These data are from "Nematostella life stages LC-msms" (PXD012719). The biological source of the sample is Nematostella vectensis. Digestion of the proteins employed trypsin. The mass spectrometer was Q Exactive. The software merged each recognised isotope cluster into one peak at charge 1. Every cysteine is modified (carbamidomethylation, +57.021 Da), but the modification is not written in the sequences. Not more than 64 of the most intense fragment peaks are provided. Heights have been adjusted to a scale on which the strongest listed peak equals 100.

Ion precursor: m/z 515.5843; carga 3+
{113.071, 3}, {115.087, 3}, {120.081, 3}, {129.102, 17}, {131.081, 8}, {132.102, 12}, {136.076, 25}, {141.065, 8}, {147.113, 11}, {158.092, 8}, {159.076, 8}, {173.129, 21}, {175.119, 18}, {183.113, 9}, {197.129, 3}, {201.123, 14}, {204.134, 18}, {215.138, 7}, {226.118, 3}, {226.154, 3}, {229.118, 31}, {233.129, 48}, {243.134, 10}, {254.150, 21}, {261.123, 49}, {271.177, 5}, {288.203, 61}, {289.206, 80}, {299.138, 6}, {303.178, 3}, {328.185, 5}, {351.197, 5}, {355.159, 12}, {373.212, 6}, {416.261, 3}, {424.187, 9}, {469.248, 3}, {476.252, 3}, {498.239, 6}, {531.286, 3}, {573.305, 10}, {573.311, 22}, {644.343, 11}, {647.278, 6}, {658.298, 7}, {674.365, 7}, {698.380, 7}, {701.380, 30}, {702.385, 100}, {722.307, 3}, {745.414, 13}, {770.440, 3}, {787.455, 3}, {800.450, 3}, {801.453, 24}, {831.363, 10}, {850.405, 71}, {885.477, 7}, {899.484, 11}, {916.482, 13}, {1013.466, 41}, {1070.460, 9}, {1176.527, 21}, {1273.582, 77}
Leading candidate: GTLPYYPYRDDGK (very strong, 99%)
PTMs: none
Calculated monoisotopic mass: 1543.7307 Da
Precursor error: +0.2 ppm
Bond coverage: 7 of 12
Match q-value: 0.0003
Peak assignments: y1-H2O (129.102) | a2 (131.081) | immonium Y (136.076) | b2-H2O (141.065) | y1 (147.113) | b2 (159.076) | y2 (204.134) | b3-H2O (254.150) | int(PYY) (424.187) | int(PYRDD) (647.278) | y7 (850.405) | y8 (1013.466) | y9 (1176.527) | y10 (1273.582)